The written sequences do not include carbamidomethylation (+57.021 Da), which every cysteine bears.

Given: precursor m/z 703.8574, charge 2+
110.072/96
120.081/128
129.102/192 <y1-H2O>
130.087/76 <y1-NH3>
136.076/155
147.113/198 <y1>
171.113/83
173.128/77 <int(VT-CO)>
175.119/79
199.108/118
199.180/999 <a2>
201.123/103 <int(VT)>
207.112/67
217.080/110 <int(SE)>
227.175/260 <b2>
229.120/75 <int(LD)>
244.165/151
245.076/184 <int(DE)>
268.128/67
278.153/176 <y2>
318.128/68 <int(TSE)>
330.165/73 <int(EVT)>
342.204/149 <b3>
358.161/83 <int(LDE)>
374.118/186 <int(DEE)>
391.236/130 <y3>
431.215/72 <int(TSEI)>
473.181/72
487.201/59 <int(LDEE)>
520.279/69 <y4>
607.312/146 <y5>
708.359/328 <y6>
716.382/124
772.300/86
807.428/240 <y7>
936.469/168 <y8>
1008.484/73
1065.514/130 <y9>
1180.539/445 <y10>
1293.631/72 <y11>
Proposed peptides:
  LLDEEVTSEIMK (99%)
Modifications: none; Molecular formula: C60H103N13O23S; Mass error: -0.6 ppm; Backbone bonds with an ion: 11 of 11; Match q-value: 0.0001; Source protein: Uncharacterized protein (DPMN_109762, A0A9D4KAV0); Protein positions: 111-122; Protein's organism: Dreissena polymorpha; Measured neutral mass: 1405.700 Da; Order not fixed by the main ion series: none

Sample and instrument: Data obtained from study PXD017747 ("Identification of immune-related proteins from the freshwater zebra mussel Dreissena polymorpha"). Material from Dreissena polymorpha was analysed. Protease for the digest: trypsin. Measurements were performed with Q Exactive HF as the instrument.